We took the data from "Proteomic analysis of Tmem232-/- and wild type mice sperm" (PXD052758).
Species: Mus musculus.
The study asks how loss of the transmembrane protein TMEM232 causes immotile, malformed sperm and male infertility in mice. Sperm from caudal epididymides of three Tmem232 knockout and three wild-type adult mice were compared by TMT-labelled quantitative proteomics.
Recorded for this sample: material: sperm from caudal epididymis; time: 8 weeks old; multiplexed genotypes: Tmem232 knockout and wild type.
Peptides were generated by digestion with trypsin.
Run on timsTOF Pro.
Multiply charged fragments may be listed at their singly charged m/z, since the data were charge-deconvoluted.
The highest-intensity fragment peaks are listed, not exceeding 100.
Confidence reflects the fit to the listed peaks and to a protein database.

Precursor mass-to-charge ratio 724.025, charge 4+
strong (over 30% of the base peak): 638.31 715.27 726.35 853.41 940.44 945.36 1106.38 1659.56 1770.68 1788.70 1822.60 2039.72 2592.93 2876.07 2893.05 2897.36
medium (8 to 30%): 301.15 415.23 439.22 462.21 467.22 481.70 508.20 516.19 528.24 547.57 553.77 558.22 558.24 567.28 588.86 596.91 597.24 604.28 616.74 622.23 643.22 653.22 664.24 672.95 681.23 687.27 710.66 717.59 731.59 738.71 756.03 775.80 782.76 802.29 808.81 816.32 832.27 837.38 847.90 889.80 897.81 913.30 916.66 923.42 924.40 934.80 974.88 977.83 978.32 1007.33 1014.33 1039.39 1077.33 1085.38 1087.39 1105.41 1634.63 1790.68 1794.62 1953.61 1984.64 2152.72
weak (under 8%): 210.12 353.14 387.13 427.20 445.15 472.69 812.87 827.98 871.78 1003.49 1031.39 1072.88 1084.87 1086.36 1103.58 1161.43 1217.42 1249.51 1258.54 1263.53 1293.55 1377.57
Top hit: not identified
Measured neutral mass: 2892.071 Da